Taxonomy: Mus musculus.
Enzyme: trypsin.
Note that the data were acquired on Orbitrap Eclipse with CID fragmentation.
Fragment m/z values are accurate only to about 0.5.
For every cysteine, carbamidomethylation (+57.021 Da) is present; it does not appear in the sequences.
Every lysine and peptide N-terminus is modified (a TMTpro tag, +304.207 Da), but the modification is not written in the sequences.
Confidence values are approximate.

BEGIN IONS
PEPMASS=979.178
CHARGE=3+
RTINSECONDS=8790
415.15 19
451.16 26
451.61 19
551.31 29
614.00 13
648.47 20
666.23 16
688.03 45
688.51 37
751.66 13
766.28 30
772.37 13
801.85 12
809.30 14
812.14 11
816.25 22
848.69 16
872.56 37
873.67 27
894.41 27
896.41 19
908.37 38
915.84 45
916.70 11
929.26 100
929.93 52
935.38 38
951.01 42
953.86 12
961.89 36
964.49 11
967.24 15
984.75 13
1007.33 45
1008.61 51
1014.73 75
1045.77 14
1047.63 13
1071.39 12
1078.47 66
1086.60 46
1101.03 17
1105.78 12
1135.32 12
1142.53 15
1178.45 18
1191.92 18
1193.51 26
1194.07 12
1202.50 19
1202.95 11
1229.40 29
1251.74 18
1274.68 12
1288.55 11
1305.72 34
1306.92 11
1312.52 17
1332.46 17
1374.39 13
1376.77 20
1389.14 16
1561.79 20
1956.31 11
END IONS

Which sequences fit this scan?
IDDFIHSLEQQNIALEVDAFGTR [firm]

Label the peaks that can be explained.
y5+ = 551.31, y6+ = 666.23, y8+ = 894.41, y9+ = 1007.33, y10+ = 1078.47, y12+ = 1305.72, y14+ = 1561.79, y18++ = 1014.73, y19++ = 1071.39, y21++ = 1202.50, y21+++ = 801.85, b3+ = 648.47, b5+ = 908.37, b6+ = 1045.77, b9++ = 688.03, b11++ = 816.25, b13++ = 929.26, y14-H2O++ = 772.37, y12+ isotope = 1306.92

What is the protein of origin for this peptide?
ABC-type organic anion transporter ABCA8A (Abca8a, Q8K442), residues 923 to 945.

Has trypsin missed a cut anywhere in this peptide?
It has none.

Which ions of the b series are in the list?
b3, b5, b6, b9, b11 and b13.